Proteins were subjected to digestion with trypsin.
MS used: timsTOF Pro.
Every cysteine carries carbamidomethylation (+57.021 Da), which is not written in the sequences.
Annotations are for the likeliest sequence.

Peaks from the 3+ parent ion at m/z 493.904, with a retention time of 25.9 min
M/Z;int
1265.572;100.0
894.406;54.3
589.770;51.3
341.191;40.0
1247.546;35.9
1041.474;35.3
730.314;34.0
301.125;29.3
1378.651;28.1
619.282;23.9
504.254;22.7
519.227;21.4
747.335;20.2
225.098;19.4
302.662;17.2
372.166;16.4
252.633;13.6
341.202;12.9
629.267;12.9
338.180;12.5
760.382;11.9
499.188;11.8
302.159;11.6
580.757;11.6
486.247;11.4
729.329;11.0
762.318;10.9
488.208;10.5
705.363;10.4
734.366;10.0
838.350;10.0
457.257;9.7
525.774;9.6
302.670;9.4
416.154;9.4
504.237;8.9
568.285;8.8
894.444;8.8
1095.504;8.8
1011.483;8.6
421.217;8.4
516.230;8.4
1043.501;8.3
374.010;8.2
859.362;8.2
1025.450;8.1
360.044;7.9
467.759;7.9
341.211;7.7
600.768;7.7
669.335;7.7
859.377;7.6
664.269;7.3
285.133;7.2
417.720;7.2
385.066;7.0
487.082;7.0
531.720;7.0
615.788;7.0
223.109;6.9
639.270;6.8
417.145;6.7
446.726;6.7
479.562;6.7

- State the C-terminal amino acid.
  Lysine (K).

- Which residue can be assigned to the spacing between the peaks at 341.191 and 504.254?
  It works out to 163.063, which fits tyrosine (Y) (residue mass 163.063).

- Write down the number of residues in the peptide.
  12 residues in total.

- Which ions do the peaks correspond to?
  341.191 = y(3) | 504.254 = y(4) | 252.633 = y(4) 2+ | 619.282 = y(5) | 747.335 = y(6) | 894.406 = y(7) | 1041.474 = y(8) | 589.770 = y(9) 2+ | 1265.572 = y(10) | 1378.651 = y(11) | 486.247 = y(4)-H2O | 729.329 = y(6)-H2O | 730.314 = y(6)-NH3 | 580.757 = y(9)-H2O 2+ | 1247.546 = y(10)-H2O | 421.217 = b(4)-H2O | 568.285 = b(5)-H2O | 225.098 = internal-SH | 285.133 = internal-HF | 338.180 = internal-LSH | 372.166 = internal-SHF | 416.154 = internal-DYH

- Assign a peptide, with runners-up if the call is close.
  - TLSHFFQDYHGK: 0.99

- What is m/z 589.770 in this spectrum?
  It is y(9) 2+ at m/z 589.770: the last 9 residues (HFFQDYHGK), charge 2+.

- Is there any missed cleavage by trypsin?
  It has none.

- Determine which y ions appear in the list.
  y3, y4, y5, y6, y7, y8, y9, y10 and y11.